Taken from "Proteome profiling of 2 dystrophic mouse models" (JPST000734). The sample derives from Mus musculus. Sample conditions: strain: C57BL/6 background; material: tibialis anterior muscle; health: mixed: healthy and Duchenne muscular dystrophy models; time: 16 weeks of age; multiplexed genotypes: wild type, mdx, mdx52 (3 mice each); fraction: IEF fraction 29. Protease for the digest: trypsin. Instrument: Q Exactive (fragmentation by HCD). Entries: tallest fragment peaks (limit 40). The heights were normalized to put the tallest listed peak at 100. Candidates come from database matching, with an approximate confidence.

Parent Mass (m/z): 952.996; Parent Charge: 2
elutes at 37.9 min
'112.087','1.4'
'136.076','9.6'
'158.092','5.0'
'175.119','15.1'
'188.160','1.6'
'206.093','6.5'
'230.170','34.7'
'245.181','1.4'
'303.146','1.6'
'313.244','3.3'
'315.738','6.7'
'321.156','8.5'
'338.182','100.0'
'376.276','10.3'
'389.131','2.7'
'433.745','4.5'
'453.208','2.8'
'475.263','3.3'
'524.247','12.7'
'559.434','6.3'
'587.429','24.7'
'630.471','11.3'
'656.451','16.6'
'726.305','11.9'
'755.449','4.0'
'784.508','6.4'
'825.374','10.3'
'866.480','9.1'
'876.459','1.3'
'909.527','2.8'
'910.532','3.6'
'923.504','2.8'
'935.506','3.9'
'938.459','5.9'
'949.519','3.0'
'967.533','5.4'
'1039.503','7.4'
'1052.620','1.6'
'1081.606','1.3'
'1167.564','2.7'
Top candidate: (+229.16)-K(+229.16)C(+47.98)QTLVSDADYR
Posterior probability: 0.90
Mods: a TMT 6/10/11-plex tag on the N-terminus, a TMT 6/10/11-plex tag on K1 and trioxidation on C2
Monoisotopic mass: 1903.9715 Da
Intensity explained: 75%
Protein: Nebulin (Neb, A0A571BF58)
Ion assignments:
mz,ion
175.119,y1
338.182,y2
453.208,y3
524.247,y4
726.305,y6
825.374,y7
938.459,y8
1039.503,y9
1167.564,y10
587.429,b1
866.480,b3
967.533,b4
158.092,y1-NH3
321.156,y2-NH3
949.519,b4-H2O
559.434,a1
389.131,int(SDAD)
112.087,Imm-R-NH3
136.076,Imm-Y
230.170,tag ion